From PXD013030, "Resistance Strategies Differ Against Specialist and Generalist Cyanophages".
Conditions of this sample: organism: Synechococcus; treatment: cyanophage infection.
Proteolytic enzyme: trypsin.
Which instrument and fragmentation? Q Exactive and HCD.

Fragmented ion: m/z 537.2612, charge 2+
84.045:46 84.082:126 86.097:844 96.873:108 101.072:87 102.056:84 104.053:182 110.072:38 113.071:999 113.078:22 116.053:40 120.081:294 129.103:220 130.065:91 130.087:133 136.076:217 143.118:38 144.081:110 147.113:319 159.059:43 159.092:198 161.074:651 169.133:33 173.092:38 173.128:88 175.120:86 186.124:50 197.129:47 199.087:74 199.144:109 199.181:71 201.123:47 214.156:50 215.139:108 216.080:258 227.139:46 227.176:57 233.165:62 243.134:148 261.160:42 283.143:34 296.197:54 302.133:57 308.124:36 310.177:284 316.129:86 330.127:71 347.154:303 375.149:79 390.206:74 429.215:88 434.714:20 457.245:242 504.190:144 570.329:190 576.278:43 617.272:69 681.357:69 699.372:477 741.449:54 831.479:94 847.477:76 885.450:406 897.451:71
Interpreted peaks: 147.113 y1 | 310.177 y2 | 457.245 y3 | 570.329 y4 | 699.372 y5 | 885.450 y6 | 375.149 b2 | 504.190 b3 | 617.272 b4 | 129.103 y1-H2O | 130.087 y1-NH3 | 681.357 y5-H2O | 434.714 y6-NH3++ | 161.074 a1 | 347.154 a2 | 215.139 int EI-CO | 233.165 int IF-CO | 243.134 int EI | 261.160 int IF | 316.129 int WE | 429.215 int WEI | 576.278 int WEIF | 84.045 imm E-H2O | 84.082 imm K-NH3 | 86.097 imm L/I | 102.056 imm E | 104.053 imm M | 120.081 imm F | 136.076 imm Y | 159.092 imm W
Candidates, best first:
- [+57.0215]-MWEIFYK [80%]
- M[+57.0215]WEIFYK [10%]
The peaks do not settle the modification site.